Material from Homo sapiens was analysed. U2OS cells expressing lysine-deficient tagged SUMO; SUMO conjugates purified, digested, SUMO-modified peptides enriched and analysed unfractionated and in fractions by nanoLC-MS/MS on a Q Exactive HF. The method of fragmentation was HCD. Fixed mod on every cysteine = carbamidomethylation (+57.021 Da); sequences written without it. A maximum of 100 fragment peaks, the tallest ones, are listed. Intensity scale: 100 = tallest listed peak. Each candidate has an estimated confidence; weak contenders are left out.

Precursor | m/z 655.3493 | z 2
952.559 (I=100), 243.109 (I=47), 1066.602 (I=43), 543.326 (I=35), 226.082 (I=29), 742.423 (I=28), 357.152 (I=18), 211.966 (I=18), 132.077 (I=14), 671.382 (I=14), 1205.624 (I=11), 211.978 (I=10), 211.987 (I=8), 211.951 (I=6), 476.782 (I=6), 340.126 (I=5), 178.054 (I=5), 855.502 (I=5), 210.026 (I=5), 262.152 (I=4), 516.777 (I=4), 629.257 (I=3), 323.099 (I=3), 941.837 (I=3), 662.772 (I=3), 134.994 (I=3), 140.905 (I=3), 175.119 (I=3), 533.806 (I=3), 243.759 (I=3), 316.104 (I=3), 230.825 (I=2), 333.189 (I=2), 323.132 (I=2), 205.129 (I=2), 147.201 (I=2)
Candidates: {"NQNPIAQPLASR at M+1": "90%"}
PTMs: none | Chemical formula: C55H93N19O18 | Monoisotopic mass: 1307.6946 Da | Matched intensity: 75% | Bond coverage: 9 of 11
What each peak is:
| m/z | ion |
|---|---|
| 175.119 | y(1) |
| 262.152 | y(2) |
| 333.189 | y(3) |
| 543.326 | y(5) |
| 671.382 | y(6) |
| 742.423 | y(7) |
| 855.502 | y(8) |
| 952.559 | y(9) |
| 476.782 | y(9)^2 |
| 1066.602 | y(10) |
| 533.806 | y(10)^2 |
| 243.109 | b(2) |
| 357.152 | b(3) |
| 226.082 | b(2)-17 |
| 340.126 | b(3)-17 |